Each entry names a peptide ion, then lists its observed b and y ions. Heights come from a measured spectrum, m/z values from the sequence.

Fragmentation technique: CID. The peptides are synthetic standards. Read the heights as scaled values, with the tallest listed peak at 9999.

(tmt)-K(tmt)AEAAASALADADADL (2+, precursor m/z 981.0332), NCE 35
579.848 , 1899 "b8++"
587.428 , 400 "b1"
636.390 , 1700 "b9++"
658.465 , 300 "b2"
671.908 , 1100 "b10++"
690.294 , 100 "y7"
729.422 , 4399 "b11++"
764.940 , 1000 "b12++"
787.508 , 800 "b3"
803.378 , 200 "y8"
822.454 , 4199 "b13++"
857.972 , 1300 "b14++"
858.545 , 2900 "b4"
915.486 , 9999 "b15++"
929.582 , 1000 "b5"
961.447 , 100 "y10"
1000.619 , 1000 "b6"
1087.651 , 700 "b7"
1158.688 , 1000 "b8"
1271.772 , 1100 "b9"
1342.809 , 700 "b10"
1457.836 , 300 "b11"

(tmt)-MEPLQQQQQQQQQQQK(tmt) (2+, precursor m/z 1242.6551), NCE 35
361.211 , 1250 "b1"
376.276 , 2954 "y1"
490.253 , 9999 "b2"
504.334 , 3069 "y2"
587.306 , 795 "b3"
632.393 , 4091 "y3"
700.390 , 3635 "b4"
760.451 , 4431 "y4"
828.449 , 6933 "b5"
888.510 , 5566 "y5"
892.964 , 227 "y12++"
949.506 , 114 "y13++"
956.507 , 7387 "b6"
998.032 , 6703 "y14++"
1016.569 , 5566 "y6"
1062.553 , 2046 "y15++"
1084.566 , 6703 "b7"
1144.627 , 6249 "y7"
1212.624 , 6933 "b8"
1272.686 , 5683 "y8"
1340.683 , 5000 "b9"
1400.744 , 5908 "y9"
1468.742 , 5000 "b10"
1528.803 , 4658 "y10"
1596.800 , 4772 "b11"
1656.861 , 4545 "y11"
1724.859 , 2954 "b12"
1784.920 , 2500 "y12"
1852.917 , 2500 "b13"
1898.004 , 227 "y13"
1980.976 , 1477 "b14"
1995.057 , 7045 "y14"

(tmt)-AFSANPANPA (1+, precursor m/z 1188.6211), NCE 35
448.276 , 300 "b2"
535.308 , 500 "b3"
606.345 , 700 "b4"
720.388 , 4199 "b5"
817.441 , 400 "b6"
888.478 , 1700 "b7"
1002.521 , 9999 "b8"
1099.573 , 800 "b9"

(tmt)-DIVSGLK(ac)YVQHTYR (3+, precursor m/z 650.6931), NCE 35
288.648 , 900 "y4++"
338.182 , 1700 "y2"
345.197 , 900 "b1"
352.677 , 100 "y5++"
402.212 , 1200 "y6++"
439.230 , 3701 "y3"
458.281 , 1500 "b2"
483.743 , 3501 "y7++"
492.800 , 5400 "b7++"
557.350 , 3601 "b3"
568.796 , 5000 "y8++"
574.332 , 1999 "b8++"
576.289 , 7900 "y4"
623.866 , 1400 "b9++"
625.338 , 1200 "y9++"
644.382 , 2300 "b4"
697.365 , 1000 "y11++"
701.403 , 4699 "b5"
704.347 , 9901 "y5"
746.899 , 400 "y12++"
756.425 , 2600 "b11++"
803.416 , 8100 "y6"
806.948 , 2099 "b12++"
814.487 , 6298 "b6"
888.480 , 4299 "b13++"
966.479 , 9999 "y7"
984.593 , 6401 "b7"
1136.585 , 1700 "y8"
1147.656 , 2099 "b8"
1246.724 , 1100 "b9"
1249.669 , 200 "y9"
1374.783 , 600 "b10"

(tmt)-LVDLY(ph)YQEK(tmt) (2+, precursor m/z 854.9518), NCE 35
343.254 , 2800 "b1"
376.276 , 2199 "y1"
442.323 , 2700 "b2"
505.318 , 1100 "y2"
557.350 , 9999 "b3"
633.377 , 800 "y3"
634.294 , 300 "y7++"
670.434 , 1600 "b4"
796.440 , 2600 "y4"
913.463 , 1300 "b5"
1039.470 , 1700 "y5"
1076.527 , 800 "b6"
1152.554 , 8100 "y6"
1204.585 , 1300 "b7"
1267.581 , 4699 "y7"
1333.628 , 1899 "b8"
1366.649 , 2500 "y8"

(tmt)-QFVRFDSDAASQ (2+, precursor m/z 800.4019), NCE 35
358.229 , 500 "b1"
505.297 , 400 "b2"
511.785 , 3899 "b6++"
548.257 , 200 "y10++"
555.301 , 300 "b7++"
578.242 , 200 "y6"
604.366 , 1000 "b3"
612.814 , 9999 "b8++"
648.333 , 1999 "b9++"
683.851 , 3701 "b10++"
693.269 , 300 "y7"
727.367 , 6201 "b11++"
760.467 , 600 "b4"
840.337 , 100 "y8"
907.535 , 200 "b5"
996.438 , 700 "y9"
1022.562 , 1100 "b6"
1095.506 , 300 "y10"
1109.594 , 200 "b7"
1224.621 , 700 "b8"
1242.575 , 800 "y11"
1295.658 , 300 "b9"
1366.695 , 1000 "b10"
1453.727 , 400 "b11"